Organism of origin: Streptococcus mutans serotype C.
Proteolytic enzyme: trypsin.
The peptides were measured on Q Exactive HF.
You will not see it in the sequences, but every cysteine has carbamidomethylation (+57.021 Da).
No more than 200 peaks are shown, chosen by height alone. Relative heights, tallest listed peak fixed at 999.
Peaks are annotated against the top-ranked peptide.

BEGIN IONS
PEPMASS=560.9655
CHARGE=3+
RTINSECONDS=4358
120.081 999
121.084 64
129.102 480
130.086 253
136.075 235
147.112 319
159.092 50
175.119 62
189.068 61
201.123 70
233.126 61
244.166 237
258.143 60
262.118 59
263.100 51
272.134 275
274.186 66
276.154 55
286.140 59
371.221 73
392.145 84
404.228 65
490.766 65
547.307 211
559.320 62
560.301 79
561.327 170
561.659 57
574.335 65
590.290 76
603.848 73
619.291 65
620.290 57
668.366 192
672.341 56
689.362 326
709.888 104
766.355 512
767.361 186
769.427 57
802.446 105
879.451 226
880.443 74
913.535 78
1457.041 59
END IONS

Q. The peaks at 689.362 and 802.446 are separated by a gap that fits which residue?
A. The spacing of 113.084 matches leucine or isoleucine (L/I), whose residue mass is 113.084.

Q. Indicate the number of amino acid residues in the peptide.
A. Residues: 14.

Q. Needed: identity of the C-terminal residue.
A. K = lysine.

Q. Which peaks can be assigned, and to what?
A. 147.112 y1 +K, 276.154 y2 +E, 619.291 y5 +DEV, 766.355 y6 +F, 879.451 y7 +L, 590.290 b5, 689.362 b6 +V, 802.446 b7 +L, 129.102 y1-H2O, 130.086 y1-NH3, 258.143 y2-H2O, 672.341 b6-NH3, 263.100 internal FD, 392.145 internal FDE, 120.081 immonium F, 136.075 immonium Y, 121.084 immonium F M+1, 767.361 y6 M+1

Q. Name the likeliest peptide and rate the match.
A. NKPYSVLLFDEVEK
How sure: 0.99

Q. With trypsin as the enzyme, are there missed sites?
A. None present.

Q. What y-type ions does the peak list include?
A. y1, y2, y5, y6 and y7.